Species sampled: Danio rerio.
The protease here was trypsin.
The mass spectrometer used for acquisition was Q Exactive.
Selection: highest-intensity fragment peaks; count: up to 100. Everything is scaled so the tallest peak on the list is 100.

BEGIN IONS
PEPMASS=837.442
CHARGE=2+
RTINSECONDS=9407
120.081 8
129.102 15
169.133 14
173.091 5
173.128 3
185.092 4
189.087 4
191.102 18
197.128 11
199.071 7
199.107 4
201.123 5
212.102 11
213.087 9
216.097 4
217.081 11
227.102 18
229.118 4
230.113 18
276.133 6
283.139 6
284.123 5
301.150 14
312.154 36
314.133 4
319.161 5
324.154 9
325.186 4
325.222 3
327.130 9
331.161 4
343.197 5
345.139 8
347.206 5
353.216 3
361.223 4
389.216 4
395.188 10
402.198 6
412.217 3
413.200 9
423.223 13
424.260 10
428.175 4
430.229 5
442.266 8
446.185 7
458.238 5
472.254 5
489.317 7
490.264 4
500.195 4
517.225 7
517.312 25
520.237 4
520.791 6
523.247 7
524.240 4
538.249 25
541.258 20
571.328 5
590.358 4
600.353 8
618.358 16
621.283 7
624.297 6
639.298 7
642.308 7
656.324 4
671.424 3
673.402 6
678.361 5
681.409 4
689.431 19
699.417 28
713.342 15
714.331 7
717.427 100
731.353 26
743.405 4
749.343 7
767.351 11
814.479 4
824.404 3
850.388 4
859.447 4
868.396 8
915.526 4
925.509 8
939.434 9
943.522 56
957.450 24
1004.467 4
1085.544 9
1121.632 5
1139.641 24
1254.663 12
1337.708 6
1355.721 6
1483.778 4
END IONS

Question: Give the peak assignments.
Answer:
y2+: 191.102
y3+: 319.161
y7+: 731.353
y9+: 957.450
b3+: 347.206
b5+: 517.312
b6+: 618.358
b7+: 717.427
b8+: 814.479
b9+: 943.522
b10++: 520.791
b11+: 1139.641
b12+: 1254.663
b13+: 1355.721
b13++: 678.361
b14+: 1483.778
y2-H2O+: 173.091
y3-H2O+: 301.150
y4-H2O+: 402.198
y5-H2O+: 517.225
y7-H2O+: 713.342
y7-NH3+: 714.331
y9-H2O+: 939.434
b6-H2O+: 600.353
b7-H2O+: 699.417
b9-H2O+: 925.509
b11-H2O+: 1121.632
b13-H2O+: 1337.708
a5+: 489.317
a7+: 689.431
a9+: 915.526
int(VP-CO): 169.133
int(TV-CO): 173.128
int(DT-CO): 189.087
int(VP): 197.128
int(DT-H2O): 199.071
int(PE-CO): 199.107
int(TV): 201.123
int(TQ-H2O): 212.102
int(DT): 217.081
int(PE): 227.102
int(TQ): 230.113
int(FAG): 276.133
int(PVD): 312.154
int(PEP): 324.154
int(DTQ-H2O): 327.130
int(TQT): 331.161
int(AGLT): 343.197
int(DTQ): 345.139
int(FAGL): 389.216
int(PVDT): 413.200
int(VPEP): 423.223
int(DTQT): 446.185
int(PEPVD): 538.249
int(PVDTQ): 541.258
int(PEPVDT): 639.298
int(PVDTQT): 642.308
imm. F: 120.081

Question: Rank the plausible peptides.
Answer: KFAGLTVPEPVDTQTA (prob. 99%)